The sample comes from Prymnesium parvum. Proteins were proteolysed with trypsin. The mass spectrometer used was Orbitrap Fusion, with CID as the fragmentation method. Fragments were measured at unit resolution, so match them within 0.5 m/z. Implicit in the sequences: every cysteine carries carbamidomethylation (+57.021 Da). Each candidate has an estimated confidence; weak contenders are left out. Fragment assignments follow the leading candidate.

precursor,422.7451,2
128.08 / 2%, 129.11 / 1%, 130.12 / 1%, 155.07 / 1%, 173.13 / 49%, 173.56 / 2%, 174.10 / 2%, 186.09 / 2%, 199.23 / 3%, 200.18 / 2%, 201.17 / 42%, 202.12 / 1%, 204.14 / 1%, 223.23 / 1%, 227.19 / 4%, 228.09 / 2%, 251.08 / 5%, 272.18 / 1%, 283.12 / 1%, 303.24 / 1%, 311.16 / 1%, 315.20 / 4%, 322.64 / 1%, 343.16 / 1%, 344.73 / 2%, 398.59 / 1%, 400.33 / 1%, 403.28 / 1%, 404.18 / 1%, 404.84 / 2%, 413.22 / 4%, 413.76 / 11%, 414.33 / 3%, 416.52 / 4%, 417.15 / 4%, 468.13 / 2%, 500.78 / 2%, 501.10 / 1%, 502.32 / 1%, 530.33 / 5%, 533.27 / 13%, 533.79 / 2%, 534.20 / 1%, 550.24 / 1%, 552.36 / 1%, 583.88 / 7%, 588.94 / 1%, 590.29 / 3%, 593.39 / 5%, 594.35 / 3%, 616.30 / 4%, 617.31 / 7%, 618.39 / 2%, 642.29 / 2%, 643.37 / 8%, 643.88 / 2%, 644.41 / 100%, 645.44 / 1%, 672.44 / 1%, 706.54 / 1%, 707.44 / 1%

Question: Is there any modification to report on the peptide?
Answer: None.

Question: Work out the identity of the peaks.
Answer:
m/z 530.33: y(5)
m/z 644.41: y(6)
m/z 201.17: b(2)
m/z 315.20: b(3)
m/z 186.09: y(2)-H2O
m/z 173.13: a(2)
m/z 413.76: p-H2O^2
m/z 645.44: y(6) 13C

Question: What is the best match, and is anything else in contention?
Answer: TVNINVGK
Certainty: high
Lower-ranked matches: none found

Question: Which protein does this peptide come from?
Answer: Glutamate synthase (AB1Y20_009797, A0AB34K6B4), residues 416 to 423.

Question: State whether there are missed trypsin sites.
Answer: No, none.

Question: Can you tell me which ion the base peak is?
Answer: m/z 644.41 is labelled y(6), which refers to the last 6 residues (NINVGK), charge 1+.

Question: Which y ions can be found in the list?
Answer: y5 and y6.